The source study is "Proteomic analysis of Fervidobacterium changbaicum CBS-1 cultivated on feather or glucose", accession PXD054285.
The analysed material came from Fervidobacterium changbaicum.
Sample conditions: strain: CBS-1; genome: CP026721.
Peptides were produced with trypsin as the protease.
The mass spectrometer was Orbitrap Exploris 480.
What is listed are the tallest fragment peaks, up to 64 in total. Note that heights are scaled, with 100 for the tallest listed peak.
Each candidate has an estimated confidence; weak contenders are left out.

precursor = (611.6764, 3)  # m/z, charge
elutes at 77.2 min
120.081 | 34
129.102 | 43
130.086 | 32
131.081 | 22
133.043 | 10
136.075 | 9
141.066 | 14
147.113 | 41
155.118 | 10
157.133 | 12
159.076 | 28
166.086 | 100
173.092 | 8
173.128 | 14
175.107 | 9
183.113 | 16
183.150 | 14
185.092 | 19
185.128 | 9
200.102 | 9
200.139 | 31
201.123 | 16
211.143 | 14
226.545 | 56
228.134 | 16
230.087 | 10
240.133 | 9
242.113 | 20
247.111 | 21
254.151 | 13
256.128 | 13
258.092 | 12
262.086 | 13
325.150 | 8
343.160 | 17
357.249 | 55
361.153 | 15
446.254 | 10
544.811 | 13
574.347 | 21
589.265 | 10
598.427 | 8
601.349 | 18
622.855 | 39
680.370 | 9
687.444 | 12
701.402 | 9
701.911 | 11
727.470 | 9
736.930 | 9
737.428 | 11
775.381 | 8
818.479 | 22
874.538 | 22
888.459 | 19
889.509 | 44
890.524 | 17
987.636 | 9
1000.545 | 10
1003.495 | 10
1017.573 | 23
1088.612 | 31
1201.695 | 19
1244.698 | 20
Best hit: GTTTATVLAQAMIKEGLK 0.99
PTMs: none | Theoretical neutral mass: 1832.0077 Da | Precursor mass error: -0.2 ppm | Matched intensity: 39% | Organism: Fervidobacterium changbaicum | Measured neutral mass: 1832.007 Da | Cleavage: one end was not made by the enzyme
Annotation:
ion	m/z
y1-H2O	129.102
y1-NH3	130.086
a2	131.081
b2-H2O	141.066
y1	147.113
b2	159.076
b3-H2O	242.113
b4-H2O	343.160
y4	446.254
y10^2	544.811
y5	574.347
y11^2	601.349
y6	687.444
y13^2	701.402
y13^2 iso1	701.911
y14^2	736.930
y14^2 iso1	737.428
y7	818.479
y8	889.509
y9-NH3	1000.545
y9	1017.573
y10	1088.612
y11	1201.695